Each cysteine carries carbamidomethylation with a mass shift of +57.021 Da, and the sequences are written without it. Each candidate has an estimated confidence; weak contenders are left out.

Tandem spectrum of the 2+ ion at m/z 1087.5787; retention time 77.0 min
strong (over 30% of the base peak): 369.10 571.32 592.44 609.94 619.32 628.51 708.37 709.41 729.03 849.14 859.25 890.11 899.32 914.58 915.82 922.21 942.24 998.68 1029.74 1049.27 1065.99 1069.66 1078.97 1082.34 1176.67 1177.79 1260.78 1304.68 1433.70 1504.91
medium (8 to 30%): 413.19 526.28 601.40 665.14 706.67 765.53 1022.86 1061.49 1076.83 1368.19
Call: ATGEVLVAEKFDPVVNWATK
Estimated probability: 0.99
Formula: C100H156N24O30
Theoretical neutral mass: 2173.1419 Da
Order not fixed by the main ion series: A1-V5, P13-V14, N16-K20
Identified fragments:
914.58  y8+
859.25  y15++
1176.67  y10+
1504.91  y13+
729.03  b14++
1260.78  b12+
1433.70  y12+
1078.97  parent-H2O++
571.32  b6+
1304.68  y11+
998.68  b10+
619.32  y5+
1177.79  y10+ isotope
1029.74  y9+
601.40  y5-H2O+

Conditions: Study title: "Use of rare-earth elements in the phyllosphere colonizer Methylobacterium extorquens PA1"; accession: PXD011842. The biological source of the sample is Methylorubrum extorquens PA1. Recorded for this sample: strain: PA1; material: bacterial cells. Digestion protease: trypsin. Setup: Orbitrap Fusion, HCD. Fragment masses are of low resolution, good to about 0.5 m/z.